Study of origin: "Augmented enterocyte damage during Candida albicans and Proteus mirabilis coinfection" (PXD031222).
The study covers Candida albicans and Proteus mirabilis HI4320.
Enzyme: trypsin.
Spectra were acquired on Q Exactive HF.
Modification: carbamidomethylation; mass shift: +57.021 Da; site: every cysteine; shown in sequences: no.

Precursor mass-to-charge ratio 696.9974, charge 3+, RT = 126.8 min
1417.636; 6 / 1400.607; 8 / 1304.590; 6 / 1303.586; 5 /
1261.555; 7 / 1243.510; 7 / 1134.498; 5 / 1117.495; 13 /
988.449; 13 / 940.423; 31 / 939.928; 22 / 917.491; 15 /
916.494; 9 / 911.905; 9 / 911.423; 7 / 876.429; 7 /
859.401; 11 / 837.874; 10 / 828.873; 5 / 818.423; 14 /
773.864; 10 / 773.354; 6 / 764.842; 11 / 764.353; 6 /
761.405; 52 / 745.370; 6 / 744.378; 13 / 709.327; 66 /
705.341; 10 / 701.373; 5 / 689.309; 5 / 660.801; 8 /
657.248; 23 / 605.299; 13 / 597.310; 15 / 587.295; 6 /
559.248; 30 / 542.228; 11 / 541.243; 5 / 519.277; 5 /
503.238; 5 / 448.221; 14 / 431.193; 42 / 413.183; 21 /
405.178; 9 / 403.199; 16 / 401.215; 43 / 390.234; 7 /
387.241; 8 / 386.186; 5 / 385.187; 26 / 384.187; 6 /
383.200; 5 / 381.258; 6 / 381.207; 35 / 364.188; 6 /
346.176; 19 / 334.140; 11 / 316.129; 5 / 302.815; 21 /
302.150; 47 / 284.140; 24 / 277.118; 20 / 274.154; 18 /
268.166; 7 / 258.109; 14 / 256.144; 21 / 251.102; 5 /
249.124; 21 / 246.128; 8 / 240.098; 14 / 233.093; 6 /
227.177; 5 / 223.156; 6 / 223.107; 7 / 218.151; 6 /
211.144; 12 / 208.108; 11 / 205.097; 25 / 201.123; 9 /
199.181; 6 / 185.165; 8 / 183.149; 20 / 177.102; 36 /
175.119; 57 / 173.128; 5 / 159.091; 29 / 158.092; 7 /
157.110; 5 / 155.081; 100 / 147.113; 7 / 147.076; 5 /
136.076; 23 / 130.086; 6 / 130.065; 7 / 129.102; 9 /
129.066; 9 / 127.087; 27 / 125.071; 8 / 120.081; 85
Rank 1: IPGFEQPWEEDFGRPER
Confidence: firm
Mods: none | Molecular formula: C95H133N25O29 | Monoisotopic mass: 2087.9701 Da | Share of listed intensity explained: 72% | Bonds covered: 13 of 16 | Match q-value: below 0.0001 | Stretches of unproven order: F12-R14, P15-E16
Peak assignments: {"175.119": "y1", "401.215": "y3", "761.405": "y6", "381.207": "y6 2+", "876.429": "y7", "503.238": "y8 2+", "1134.498": "y9", "660.801": "y10 2+", "1417.636": "y11", "709.327": "y11 2+", "773.354": "y12 2+", "837.874": "y13 2+", "911.423": "y14 2+", "939.928": "y15 2+", "988.449": "y16 2+", "211.144": "b2", "268.166": "b3", "157.110": "y1-H2O", "158.092": "y1-NH3", "383.200": "y3-H2O", "384.187": "y3-NH3", "597.310": "y5-NH3", "744.378": "y6-NH3", "859.401": "y7-NH3", "1117.495": "y9-NH3", "559.248": "y9-NH3 2+", "1303.586": "y10-NH3", "1400.607": "y11-NH3", "764.353": "y12-H2O 2+", "764.842": "y12-NH3 2+", "828.873": "y13-H2O 2+", "183.149": "a2", "127.087": "internal PG-CO", "155.081": "internal PG", "177.102": "internal GF-CO", "205.097": "internal GF", "240.098": "internal EQ-H2O", "249.124": "internal FE-CO", "256.144": "internal PW-CO", "258.109": "internal EQ", "277.118": "internal FE", "284.140": "internal PW", "302.150": "internal PGF", "316.129": "internal WE", "334.140": "internal GFE", "405.178": "internal FEQ", "413.183": "internal PWE", "431.193": "internal PGFE", "541.243": "internal EQPW", "657.248": "internal PWEED", "120.081": "imm(F)", "159.091": "imm(W)", "940.423": "y15 2+ isotope", "1304.590": "y10-NH3 isotope"}